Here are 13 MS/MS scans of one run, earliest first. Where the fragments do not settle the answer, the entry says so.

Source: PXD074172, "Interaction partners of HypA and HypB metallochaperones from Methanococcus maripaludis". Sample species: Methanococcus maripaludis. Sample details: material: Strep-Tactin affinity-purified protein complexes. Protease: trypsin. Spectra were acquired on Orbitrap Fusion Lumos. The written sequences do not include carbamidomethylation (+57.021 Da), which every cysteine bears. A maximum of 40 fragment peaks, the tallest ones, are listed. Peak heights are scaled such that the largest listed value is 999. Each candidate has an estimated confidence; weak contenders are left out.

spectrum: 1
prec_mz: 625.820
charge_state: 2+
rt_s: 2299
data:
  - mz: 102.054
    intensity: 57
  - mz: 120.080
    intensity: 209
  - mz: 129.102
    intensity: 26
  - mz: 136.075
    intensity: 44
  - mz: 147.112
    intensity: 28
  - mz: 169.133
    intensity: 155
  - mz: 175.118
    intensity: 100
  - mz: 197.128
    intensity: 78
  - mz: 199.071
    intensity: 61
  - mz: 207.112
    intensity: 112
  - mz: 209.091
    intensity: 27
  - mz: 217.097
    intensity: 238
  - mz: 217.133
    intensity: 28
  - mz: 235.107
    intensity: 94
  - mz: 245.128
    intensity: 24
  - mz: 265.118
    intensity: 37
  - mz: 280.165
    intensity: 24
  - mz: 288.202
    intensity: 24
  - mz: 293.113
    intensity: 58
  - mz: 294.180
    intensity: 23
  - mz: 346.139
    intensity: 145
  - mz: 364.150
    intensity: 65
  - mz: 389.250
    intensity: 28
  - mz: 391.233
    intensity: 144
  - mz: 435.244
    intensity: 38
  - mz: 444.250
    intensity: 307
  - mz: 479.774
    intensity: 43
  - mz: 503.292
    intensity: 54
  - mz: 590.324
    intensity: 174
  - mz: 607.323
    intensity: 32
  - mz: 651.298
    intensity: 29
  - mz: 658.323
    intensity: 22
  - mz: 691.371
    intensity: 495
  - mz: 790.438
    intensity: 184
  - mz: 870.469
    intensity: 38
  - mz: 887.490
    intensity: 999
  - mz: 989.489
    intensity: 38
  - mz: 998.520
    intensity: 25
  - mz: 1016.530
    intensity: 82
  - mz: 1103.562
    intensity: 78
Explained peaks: 175.118: y1 +R; 288.202: y2 +L; 389.250: y3 +T; 503.292: y4 +N; 590.324: y5 +S; 691.371: y6 +T; 790.438: y7 +V; 887.490: y8 +P; 444.250: y8 2+; 1016.530: y9 +E; 1103.562: y10 +S; 235.107: b2 +FS; 364.150: b3 +E; 870.469: y8-NH3; 435.244: y8-H2O 2+; 998.520: y9-H2O; 217.097: b2-H2O; 346.139: b3-H2O; 207.112: a2; 169.133: PV-CO internal; 197.128: PV internal; 102.054: immonium E; 120.080: immonium F
Leading candidate: FSEPVTSNTLR [firm]
Modifications: none
Elemental formula: C54H87N15O19
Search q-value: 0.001
Measured neutral mass: 1249.625 Da

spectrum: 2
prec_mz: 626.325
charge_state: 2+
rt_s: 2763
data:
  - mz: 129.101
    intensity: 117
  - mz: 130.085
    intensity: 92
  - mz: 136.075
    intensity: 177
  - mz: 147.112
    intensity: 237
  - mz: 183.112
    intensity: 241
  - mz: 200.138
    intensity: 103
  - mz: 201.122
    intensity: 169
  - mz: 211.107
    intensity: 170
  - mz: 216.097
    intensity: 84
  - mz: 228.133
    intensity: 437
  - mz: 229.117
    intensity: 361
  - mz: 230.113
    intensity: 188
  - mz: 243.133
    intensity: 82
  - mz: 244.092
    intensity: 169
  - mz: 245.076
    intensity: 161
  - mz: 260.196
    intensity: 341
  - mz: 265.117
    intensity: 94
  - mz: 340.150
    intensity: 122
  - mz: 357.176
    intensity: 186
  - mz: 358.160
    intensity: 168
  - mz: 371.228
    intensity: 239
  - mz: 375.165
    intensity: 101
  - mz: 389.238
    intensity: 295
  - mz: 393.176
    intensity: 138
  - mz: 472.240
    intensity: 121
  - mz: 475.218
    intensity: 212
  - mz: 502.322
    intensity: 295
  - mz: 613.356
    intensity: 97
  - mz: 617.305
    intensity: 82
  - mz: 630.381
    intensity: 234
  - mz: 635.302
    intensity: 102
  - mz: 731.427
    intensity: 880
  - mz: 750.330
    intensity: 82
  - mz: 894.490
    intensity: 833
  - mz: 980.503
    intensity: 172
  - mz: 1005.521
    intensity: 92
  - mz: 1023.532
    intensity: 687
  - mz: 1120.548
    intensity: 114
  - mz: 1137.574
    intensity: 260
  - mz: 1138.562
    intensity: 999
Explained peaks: 147.112: y1 +K; 260.196: y2 +L; 389.238: y3 +E; 502.322: y4 +I; 630.381: y5 +Q; 731.427: y6 +T; 894.490: y7 +Y; 1023.532: y8 +E; 1138.562: y9 +N[Deamidated]; 229.117: b2 +IN[Deamidated]; 358.160: b3 +E; 750.330: b6 +YTQ; 129.101: y1-H2O; 130.085: y1-NH3; 371.228: y3-H2O; 613.356: y5-NH3; 1005.521: y8-H2O; 1120.548: y9-H2O; 211.107: b2-H2O; 340.150: b3-H2O; 201.122: a2; 230.113: TQ internal; 243.133: IE internal; 245.076: N[Deamidated]E internal; 265.117: YT internal; 375.165: YTQ-H2O internal; 393.176: YTQ internal; 472.240: TQIE internal; 136.075: immonium Y
Leading candidate: IN[Deamidated]EYTQIELK [good]
Modifications: deamidation on N2
Elemental formula: C56H90N12O20
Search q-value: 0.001
Measured neutral mass: 1250.635 Da

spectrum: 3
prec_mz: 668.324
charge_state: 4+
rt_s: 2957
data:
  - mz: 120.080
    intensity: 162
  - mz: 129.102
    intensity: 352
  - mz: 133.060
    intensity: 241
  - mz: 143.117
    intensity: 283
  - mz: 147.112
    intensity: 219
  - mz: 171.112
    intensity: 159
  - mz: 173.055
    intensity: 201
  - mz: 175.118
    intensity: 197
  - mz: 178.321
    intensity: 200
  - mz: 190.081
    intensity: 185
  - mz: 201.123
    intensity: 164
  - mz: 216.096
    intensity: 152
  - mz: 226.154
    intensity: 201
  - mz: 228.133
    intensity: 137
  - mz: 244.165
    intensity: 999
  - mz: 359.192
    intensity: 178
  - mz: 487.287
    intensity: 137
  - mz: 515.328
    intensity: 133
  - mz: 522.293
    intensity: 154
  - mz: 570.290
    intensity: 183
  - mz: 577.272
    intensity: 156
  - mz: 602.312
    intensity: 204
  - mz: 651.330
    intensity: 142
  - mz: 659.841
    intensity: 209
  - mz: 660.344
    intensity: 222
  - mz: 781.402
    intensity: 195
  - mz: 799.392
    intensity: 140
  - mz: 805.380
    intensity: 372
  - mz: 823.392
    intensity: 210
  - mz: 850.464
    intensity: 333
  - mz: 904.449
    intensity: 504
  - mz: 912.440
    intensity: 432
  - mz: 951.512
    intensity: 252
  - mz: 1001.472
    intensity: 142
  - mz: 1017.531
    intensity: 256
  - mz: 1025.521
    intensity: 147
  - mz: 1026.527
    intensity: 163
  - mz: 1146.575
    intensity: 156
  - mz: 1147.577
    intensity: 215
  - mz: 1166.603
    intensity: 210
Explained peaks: 147.112: y1 +K; 244.165: y2 +P; 487.287: y5 +SGV; 602.312: y6 +D; 823.392: y15 2+; 359.192: b3 +KTE; 570.290: b5 +PN; 912.440: b8 +LDN; 1025.521: b9 +I; 129.102: y1-H2O; 226.154: y2-H2O; 904.449: b16-H2O 2+; 1026.527: b9 M+1
Leading candidate: KTEPNLDNILNKN[Deamidated]ESNDQDSGVPK [speculative] / KTEPNLDNILN[Deamidated]KNESNDQDSGVPK [speculative] / KTEPNLDNILNKNESN[Deamidated]DQDSGVPK [speculative] / KTEPNLDNILNKNESNDQ[Deamidated]DSGVPK [speculative]
Measured neutral mass: 2669.267 Da

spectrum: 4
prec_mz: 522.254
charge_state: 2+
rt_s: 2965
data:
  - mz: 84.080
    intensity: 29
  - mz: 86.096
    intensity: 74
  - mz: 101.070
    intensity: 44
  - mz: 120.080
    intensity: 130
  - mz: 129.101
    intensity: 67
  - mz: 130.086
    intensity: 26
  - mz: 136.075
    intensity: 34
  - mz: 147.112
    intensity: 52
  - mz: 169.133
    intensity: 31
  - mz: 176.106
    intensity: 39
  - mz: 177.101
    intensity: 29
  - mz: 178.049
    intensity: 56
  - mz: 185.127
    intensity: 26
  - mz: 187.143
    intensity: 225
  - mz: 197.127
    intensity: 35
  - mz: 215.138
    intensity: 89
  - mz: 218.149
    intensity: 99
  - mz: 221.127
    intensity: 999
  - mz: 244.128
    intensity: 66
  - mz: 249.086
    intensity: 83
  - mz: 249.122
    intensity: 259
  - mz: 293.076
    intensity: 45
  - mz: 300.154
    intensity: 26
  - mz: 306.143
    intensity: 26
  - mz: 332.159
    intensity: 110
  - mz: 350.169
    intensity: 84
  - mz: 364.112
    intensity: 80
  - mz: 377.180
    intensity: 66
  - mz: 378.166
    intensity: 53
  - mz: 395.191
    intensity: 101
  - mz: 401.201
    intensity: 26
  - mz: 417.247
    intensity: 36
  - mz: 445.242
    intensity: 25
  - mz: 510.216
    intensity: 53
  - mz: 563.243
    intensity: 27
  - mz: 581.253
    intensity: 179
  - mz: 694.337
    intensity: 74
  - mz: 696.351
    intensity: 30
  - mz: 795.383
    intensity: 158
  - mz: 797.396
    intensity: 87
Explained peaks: none
Leading candidate: no confident match
Measured neutral mass: 1042.493 Da

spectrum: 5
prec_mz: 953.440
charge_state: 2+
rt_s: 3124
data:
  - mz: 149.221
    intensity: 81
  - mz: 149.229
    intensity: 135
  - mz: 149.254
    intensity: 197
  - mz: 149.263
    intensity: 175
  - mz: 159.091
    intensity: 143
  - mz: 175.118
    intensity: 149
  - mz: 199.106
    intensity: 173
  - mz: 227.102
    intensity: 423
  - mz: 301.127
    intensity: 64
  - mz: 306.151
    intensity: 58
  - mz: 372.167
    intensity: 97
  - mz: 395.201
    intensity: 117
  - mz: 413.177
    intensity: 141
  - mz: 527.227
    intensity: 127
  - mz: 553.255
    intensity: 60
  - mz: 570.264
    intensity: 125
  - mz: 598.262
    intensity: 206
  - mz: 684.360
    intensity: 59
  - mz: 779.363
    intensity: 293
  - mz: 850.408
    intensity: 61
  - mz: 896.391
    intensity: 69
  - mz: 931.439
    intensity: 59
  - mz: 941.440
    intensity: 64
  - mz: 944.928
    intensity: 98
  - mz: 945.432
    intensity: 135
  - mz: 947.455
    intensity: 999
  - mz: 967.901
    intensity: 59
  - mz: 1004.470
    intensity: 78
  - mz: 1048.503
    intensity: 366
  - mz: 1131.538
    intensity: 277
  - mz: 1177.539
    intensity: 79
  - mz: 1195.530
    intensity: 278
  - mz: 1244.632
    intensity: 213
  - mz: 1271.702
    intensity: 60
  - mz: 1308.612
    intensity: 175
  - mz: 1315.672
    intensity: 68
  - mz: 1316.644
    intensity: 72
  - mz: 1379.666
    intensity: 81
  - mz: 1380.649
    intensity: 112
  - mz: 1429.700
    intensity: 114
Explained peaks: 175.118: y1 +R; 395.201: y3 +YG; 779.363: y7; 850.408: y8 +A; 947.455: y9 +P; 1048.503: y10 +T; 1195.530: y11 +M[Oxidation]; 1308.612: y12 +L; 1379.666: y13 +A; 227.102: b2 +PE; 413.177: b3 +W; 527.227: b4 +N; 598.262: b5 +A; 1131.538: y11-CH4SO; 1177.539: y11-H2O; 1429.700: y14-CH4SO; 896.391: y16-NH3 2+; 199.106: a2; 570.264: a5; 944.928: parent-NH3 2+; 301.127: WN internal; 372.167: WNA internal; 159.091: immonium W; 945.432: parent-NH3 2+ M+1
Leading candidate: PEWNALM[Oxidation]TPAPSAEYGR [firm]
Modifications: oxidation on M7
Elemental formula: C84H124N22O27S
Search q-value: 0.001
Measured neutral mass: 1904.865 Da

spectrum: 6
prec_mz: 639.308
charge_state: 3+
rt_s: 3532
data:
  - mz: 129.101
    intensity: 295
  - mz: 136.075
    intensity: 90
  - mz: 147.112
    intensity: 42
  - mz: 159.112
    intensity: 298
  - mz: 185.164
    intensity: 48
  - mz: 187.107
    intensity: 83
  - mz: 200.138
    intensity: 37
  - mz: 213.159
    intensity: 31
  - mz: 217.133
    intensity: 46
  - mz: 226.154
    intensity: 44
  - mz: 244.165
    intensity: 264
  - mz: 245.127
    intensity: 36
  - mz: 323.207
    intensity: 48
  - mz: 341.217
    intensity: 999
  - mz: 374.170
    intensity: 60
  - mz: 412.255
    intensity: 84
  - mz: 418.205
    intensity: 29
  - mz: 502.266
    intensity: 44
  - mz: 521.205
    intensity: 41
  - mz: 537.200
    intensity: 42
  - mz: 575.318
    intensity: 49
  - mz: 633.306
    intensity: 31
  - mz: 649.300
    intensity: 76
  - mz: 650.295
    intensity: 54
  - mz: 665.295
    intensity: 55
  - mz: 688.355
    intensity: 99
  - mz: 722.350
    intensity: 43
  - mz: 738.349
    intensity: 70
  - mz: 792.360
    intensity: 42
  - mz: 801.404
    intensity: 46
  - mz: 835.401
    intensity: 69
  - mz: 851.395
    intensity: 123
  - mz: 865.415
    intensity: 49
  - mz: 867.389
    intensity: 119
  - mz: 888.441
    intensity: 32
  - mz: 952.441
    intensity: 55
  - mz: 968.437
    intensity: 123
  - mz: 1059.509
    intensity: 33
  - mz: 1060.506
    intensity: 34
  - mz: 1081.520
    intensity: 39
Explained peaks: 147.112: y1 +K; 244.165: y2 +P; 341.217: y3 +P; 575.318: y5 +YA; 722.350: y6 +M[Oxidation]; 952.441: y8 +TE; 865.415: y14 2+; 187.107: b2 +SV; 412.255: b4 +KP; 851.395: b7 +FEM[Dioxidation]; 129.101: y1-H2O; 226.154: y2-H2O; 323.207: y3-H2O; 888.441: y8-CH4SO; 792.360: y13-H2O 2+; 159.112: a2; 633.306: parent-H2O 3+; 217.133: PF-CO internal; 245.127: PF internal; 374.170: PFE internal; 502.266: KPFE internal; 537.200: PFEM[Dioxidation] internal; 136.075: immonium Y
Leading candidate: SVKPFEM[Dioxidation]LTEM[Oxidation]YAPPK [good]
Modifications: dioxidation on M7 and oxidation on M11
Elemental formula: C86H134N18O27S2
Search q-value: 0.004
Measured neutral mass: 1914.902 Da

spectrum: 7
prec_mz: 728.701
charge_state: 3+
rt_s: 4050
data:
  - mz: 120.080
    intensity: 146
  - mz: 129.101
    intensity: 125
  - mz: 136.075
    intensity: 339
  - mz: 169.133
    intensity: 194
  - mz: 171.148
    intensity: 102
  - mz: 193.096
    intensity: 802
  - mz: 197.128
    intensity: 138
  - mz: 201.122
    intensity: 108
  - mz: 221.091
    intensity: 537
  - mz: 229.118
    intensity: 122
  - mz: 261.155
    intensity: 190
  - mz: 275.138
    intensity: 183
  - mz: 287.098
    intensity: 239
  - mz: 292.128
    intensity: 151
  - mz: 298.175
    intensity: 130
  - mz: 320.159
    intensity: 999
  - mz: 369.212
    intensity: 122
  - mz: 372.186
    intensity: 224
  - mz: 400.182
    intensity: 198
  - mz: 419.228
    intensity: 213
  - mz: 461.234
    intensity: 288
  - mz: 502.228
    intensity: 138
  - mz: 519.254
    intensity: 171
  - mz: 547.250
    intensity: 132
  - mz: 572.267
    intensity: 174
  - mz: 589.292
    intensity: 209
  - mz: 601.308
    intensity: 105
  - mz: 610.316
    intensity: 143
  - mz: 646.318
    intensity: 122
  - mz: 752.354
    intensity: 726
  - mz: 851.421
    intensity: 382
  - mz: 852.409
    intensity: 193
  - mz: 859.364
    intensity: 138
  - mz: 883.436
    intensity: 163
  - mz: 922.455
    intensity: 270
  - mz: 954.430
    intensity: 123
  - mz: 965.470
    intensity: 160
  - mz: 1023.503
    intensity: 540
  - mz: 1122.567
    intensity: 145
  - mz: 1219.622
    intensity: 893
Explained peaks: 261.155: y2 +NK; 461.234: y4 +AE; 589.292: y5 +Q; 752.354: y6 +Y; 851.421: y7 +V; 922.455: y8 +A; 1023.503: y9 +T; 1122.567: y10 +V; 1219.622: y11 +P; 610.316: y11 2+; 883.436: y16 2+; 221.091: b2 +GY; 320.159: b3 +V; 419.228: b4 +V; 965.470: b9; 129.101: y1-H2O; 372.186: y3-H2O; 572.267: y5-NH3; 601.308: y11-H2O 2+; 193.096: a2; 169.133: PV-CO internal; 197.128: PV internal; 201.122: VT internal; 287.098: N[Deamidated]GN internal; 292.128: YQ internal; 298.175: PVT internal; 369.212: PVTA internal; 400.182: N[Deamidated]GNL internal; 120.080: immonium F; 136.075: immonium Y
Leading candidate: GYVVFN[Deamidated]GNLPVTAVYQAENK [good] / GYVVFNGN[Deamidated]LPVTAVYQAENK [speculative]
Modifications: deamidation on N6
Elemental formula: C100H150N24O31
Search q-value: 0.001
Measured neutral mass: 2183.081 Da

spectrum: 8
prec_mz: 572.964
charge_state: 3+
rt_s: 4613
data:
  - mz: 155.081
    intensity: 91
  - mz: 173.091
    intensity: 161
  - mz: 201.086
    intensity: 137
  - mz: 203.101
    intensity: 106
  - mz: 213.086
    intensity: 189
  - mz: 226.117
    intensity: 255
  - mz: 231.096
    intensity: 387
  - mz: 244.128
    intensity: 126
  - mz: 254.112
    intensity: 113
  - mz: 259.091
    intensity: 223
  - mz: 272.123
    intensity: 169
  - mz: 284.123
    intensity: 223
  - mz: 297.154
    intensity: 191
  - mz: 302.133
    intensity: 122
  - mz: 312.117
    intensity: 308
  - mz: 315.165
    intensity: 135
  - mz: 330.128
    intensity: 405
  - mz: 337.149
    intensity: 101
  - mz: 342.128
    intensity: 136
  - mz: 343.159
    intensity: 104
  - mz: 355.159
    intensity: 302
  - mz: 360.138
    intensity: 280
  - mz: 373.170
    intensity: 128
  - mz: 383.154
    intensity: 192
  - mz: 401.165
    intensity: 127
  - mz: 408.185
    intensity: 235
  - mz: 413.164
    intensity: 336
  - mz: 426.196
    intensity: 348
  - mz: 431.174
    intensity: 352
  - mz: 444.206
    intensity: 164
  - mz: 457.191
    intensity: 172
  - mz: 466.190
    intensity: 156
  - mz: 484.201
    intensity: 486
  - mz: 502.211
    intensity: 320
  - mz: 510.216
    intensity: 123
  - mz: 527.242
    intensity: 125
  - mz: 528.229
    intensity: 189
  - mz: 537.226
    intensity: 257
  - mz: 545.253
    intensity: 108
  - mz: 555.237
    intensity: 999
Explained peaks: none
Leading candidate: unassigned
Measured neutral mass: 1715.870 Da

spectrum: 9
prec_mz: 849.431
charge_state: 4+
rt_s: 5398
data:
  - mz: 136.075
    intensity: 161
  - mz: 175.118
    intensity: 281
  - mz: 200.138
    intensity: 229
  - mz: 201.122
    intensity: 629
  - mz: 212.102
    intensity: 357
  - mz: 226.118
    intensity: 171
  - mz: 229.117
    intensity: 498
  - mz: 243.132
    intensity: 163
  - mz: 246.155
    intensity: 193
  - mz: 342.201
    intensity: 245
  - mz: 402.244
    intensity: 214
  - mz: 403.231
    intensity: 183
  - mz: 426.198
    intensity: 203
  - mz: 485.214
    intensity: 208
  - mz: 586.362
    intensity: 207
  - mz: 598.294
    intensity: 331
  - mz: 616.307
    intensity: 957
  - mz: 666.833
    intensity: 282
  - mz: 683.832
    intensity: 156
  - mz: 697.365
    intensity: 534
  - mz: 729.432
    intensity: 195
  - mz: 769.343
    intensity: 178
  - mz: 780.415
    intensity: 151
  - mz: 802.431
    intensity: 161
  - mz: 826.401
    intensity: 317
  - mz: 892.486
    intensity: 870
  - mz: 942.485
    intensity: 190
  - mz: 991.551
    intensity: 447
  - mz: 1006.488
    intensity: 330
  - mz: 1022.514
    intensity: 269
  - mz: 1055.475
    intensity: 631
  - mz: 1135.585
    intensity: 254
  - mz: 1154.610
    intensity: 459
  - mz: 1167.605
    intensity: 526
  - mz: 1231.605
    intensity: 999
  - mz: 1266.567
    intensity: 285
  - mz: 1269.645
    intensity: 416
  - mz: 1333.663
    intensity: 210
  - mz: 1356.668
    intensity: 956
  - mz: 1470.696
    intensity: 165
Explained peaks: 175.118: y1 +R; 246.155: y2 +A; 402.244: y4 +GV; 586.362: y6 +AL; 802.431: y8 +TD; 1006.488: y10 +GM[Oxidation]; 1231.605: y12 +PQ; 616.307: y12 2+; 666.833: y13 2+ +T; 485.214: b4; 598.294: b5 +L; 697.365: b6 +V; 826.401: b7 +E; 1055.475: b9 +ND; 1266.567: b11 +PN; 769.343: b14 2+ +VDG; 1167.605: y12-CH4SO; 1022.514: b19-NH3 2+; 201.122: VE-CO internal; 212.102: PN internal; 226.118: PQ internal; 229.117: VE internal; 243.132: EL internal; 342.201: ELV internal; 426.198: DPNV internal
Leading candidate: HAFELVENDPNVDGLLAILTPQGM[Oxidation]TDALGVAR as its M+2 isotope [good]
Modifications: oxidation on M24
Elemental formula: C148H238N40O49S
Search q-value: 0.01
Measured neutral mass: 3393.695 Da (M+2 peak)

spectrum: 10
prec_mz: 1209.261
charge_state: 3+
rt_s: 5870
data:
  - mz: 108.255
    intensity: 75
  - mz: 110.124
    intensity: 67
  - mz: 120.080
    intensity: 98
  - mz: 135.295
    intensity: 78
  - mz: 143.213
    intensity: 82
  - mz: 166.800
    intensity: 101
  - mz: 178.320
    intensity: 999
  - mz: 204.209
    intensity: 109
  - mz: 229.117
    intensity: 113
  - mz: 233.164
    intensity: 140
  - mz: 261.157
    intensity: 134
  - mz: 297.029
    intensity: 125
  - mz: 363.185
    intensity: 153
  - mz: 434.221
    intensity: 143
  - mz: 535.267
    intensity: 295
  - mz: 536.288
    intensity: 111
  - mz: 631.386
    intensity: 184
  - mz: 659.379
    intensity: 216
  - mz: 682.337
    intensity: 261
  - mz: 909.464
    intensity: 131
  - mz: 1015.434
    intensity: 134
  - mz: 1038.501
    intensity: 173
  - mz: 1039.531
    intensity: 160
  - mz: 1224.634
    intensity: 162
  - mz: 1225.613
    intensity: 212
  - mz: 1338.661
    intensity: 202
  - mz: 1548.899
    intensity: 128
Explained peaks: 363.185: y3 +SEK; 434.221: y4 +A; 535.267: y5 +T; 682.337: y6 +F; 909.464: y8 +NI; 1038.501: y9 +E; 1338.661: y12 +NSV; 261.157: b2 +FL; 659.379: b6; 233.164: a2; 229.117: VE internal; 120.080: immonium F
Leading candidate: FLVEGLPDVGPVM[Oxidation]AENLLDNFNSVENIFTASEK as its M+1 isotope [fair]
Measured neutral mass: 3624.761 Da (M+1 peak)

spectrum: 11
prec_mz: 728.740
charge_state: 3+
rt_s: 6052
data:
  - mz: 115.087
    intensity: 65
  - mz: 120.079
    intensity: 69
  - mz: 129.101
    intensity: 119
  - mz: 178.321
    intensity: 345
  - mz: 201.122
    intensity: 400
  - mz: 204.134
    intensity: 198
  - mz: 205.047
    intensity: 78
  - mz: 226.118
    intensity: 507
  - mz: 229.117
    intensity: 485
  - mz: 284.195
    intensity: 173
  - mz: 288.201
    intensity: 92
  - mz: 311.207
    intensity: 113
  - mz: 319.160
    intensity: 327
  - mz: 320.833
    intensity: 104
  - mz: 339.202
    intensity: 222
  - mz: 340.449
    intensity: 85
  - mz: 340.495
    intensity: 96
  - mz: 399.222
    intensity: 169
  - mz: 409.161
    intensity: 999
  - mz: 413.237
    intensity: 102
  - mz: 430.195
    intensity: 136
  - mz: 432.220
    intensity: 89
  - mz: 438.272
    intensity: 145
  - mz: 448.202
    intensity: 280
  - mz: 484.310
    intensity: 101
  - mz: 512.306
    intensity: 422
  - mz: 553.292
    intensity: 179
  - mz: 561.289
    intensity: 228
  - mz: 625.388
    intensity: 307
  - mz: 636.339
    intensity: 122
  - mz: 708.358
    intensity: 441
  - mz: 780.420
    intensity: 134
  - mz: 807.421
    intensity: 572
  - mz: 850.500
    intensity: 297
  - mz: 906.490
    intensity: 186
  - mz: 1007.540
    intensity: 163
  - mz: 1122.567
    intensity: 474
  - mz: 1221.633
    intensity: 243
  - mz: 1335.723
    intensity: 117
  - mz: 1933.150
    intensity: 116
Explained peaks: 204.134: y2 +GK; 319.160: y3 +N[Deamidated]; 448.202: y4 +E; 561.289: y5 +I; 708.358: y6 +F; 807.421: y7 +V; 906.490: y8 +V; 1007.540: y9 +T; 1122.567: y10 +D; 1221.633: y11 +V; 780.420: y14 2+ +PQI; 229.117: b2 +VE; 399.222: b4 +LG; 512.306: b5 +I; 625.388: b6 +I; 850.500: b8 +PQ; 129.101: y1-H2O; 430.195: y4-H2O; 201.122: a2; 484.310: a5; 226.118: PQ internal; 284.195: LGI internal; 339.202: IPQ internal; 413.237: ELGI internal; 438.272: PQIV internal; 553.292: PQIVD internal; 120.079: immonium F
Leading candidate: VELGIIPQIVDTVVFIEN[Deamidated]GK [firm]
Modifications: deamidation on N18
Elemental formula: C101H166N22O31
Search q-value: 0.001
Measured neutral mass: 2183.198 Da

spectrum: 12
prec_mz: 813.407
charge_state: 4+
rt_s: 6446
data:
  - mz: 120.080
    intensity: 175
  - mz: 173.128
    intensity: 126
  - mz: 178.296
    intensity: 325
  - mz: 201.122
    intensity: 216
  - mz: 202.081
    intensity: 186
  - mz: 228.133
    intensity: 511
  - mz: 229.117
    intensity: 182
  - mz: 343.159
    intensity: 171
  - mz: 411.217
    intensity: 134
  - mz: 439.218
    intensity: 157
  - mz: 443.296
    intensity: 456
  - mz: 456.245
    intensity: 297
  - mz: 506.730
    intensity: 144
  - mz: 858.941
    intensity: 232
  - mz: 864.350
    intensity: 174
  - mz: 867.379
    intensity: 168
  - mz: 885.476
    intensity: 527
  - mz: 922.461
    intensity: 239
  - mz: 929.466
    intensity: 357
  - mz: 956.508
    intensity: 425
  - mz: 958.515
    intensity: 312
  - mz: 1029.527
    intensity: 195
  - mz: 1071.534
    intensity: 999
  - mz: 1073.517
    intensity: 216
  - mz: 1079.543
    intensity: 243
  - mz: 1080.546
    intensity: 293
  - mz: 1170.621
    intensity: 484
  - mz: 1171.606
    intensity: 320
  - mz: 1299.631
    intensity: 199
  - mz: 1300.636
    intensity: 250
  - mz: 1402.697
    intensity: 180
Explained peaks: 443.296: y4; 958.515: y9; 1402.697: y13; 929.466: y17 2+; 1079.543: y20 2+ +SNV; 201.122: b2 +LS; 173.128: a2; 343.159: NVE internal; 456.245: ENVL internal; 120.080: immonium F
Leading candidate: LSFSSSEEIISNVENVLESVEGEVSE[Methyl]PAKK [speculative] / LSFSSSEEIISNVENVLESVEGE[Methyl]VSEPAKK [speculative]
Measured neutral mass: 3249.599 Da

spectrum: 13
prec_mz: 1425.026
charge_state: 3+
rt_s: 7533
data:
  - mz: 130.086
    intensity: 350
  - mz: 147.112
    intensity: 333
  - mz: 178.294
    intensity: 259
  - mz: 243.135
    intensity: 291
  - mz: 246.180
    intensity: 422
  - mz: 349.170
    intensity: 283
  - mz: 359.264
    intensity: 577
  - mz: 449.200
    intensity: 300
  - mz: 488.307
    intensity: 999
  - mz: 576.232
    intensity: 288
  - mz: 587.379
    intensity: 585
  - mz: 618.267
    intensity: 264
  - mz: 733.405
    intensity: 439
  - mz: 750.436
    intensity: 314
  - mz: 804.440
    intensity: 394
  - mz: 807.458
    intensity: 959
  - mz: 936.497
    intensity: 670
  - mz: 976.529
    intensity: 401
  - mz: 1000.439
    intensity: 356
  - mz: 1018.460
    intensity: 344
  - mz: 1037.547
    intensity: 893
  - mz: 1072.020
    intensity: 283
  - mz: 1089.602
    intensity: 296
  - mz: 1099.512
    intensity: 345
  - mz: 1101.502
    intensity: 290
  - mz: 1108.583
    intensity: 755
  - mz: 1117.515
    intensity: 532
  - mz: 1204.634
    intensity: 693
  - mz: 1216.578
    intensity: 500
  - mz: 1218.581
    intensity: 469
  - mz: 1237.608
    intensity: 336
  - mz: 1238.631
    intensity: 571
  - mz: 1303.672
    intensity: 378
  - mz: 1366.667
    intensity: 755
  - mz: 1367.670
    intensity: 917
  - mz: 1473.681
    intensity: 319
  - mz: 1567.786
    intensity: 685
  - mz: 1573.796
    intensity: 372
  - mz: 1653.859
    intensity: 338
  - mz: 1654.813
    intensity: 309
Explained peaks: 147.112: y1 +K; 246.180: y2 +V; 359.264: y3 +I; 488.307: y4 +E; 587.379: y5 +V; 750.436: y6 +Y; 807.458: y7 +G; 936.497: y8 +E; 1037.547: y9 +T; 1108.583: y10 +A; 1366.667: y12 +EE; 130.086: y1-NH3; 733.405: y6-NH3; 1000.439: b9-H2O; 243.135: EL internal; 449.200: EGYV internal; 1367.670: y12 M+1
Leading candidate: FLGEGSYTYIVSGLVSQEDISELESSLEEATEGYVEIVK as its M+3 isotope [fair] / FLGEGSYTYVISGLVSQEDISELESSLEEATEGYVEIVK as its M+3 isotope [speculative]
Measured neutral mass: 4272.056 Da (M+3 peak)